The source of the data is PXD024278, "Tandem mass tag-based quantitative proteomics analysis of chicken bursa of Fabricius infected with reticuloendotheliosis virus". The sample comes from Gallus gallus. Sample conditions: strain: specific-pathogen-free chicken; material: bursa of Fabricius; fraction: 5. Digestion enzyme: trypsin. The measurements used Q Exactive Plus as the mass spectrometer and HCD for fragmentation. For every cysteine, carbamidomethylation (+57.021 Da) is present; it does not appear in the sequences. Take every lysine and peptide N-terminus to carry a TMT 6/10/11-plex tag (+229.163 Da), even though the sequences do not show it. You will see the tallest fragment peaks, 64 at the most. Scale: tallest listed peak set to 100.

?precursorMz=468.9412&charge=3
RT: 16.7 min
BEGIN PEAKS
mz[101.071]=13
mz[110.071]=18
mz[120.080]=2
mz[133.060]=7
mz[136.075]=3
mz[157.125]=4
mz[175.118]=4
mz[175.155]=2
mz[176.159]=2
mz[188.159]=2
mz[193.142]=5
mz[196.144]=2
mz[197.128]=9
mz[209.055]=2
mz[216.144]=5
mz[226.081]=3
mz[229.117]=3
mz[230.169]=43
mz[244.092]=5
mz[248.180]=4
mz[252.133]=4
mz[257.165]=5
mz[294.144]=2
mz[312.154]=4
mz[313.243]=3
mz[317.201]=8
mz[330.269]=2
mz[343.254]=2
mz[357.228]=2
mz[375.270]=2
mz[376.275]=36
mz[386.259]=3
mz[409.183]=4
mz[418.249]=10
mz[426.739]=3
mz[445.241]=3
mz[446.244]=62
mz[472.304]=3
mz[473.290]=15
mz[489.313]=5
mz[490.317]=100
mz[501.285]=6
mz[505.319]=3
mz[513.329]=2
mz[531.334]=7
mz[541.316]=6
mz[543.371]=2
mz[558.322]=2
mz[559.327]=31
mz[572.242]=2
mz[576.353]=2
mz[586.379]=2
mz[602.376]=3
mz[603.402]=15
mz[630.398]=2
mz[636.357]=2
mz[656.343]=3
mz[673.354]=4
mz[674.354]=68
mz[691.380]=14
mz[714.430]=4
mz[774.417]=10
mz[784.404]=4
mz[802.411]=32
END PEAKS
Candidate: SEIDQINK
Confidence: very high, 99%
Competing matches: none found
Formula: C55[13C]8H107N13[15N]2O20 | Theoretical neutral mass: 1403.8026 Da | Error: -0.6 ppm | Matched intensity: 75% | Bond coverage: 7 of 7
Assignments:
ion	m/z
immonium Q	101.071
int. ID	229.117
tag ion	230.169
int. DQ	244.092
b(1)	317.201
y(1)	376.275
a(2)	418.249
b(2)	446.244
y(2)-H2O	472.304
y(2)-NH3	473.290
y(2)	490.317
a(3)	531.334
b(3)-H2O	541.316
b(3)	559.327
y(3)-NH3	586.379
y(3)	603.402
b(4)-H2O	656.343
b(4)	674.354
y(4)-NH3	714.430
a(5)	774.417
b(5)-H2O	784.404
b(5)	802.411